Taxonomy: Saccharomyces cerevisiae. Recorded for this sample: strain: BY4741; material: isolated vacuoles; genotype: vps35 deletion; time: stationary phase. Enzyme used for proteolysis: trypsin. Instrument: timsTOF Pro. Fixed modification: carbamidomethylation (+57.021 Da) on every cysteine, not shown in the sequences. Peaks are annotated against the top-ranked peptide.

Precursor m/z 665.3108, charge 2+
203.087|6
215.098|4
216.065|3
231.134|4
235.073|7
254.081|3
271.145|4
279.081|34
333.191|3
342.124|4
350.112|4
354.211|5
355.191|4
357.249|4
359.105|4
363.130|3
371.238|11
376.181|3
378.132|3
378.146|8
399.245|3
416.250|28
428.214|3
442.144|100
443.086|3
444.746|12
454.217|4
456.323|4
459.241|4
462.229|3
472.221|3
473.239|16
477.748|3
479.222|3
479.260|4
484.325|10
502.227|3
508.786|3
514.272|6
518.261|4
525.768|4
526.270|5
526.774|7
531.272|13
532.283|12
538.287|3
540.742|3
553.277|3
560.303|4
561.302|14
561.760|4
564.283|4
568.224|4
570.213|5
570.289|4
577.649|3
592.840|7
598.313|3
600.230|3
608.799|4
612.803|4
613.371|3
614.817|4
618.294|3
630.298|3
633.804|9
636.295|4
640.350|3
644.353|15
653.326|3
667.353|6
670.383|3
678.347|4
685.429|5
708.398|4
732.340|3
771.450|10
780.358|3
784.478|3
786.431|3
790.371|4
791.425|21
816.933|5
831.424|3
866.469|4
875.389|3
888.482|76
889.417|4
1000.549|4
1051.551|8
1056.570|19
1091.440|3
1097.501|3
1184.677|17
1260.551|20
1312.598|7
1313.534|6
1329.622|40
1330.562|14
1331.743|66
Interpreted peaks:
mz,ion
416.25,y4
531.27,y5 +D
644.35,y6 +L
791.43,y7 +F
888.48,y8 +P
444.75,y8(2+)
1051.55,y9 +Y
526.27,y9(2+)
279.08,b2 +M(+15.99)M
442.14,b3 +Y
231.13,y2-17
378.15,b3-64
1329.62,prec
473.24,int PFLD
570.29,int PFLDP
Likeliest peptide: M(+15.99)MYPFLDPATK (possible); MM(+15.99)YPFLDPATK (possible)
Localization is not certain.
Organism: Saccharomyces cerevisiae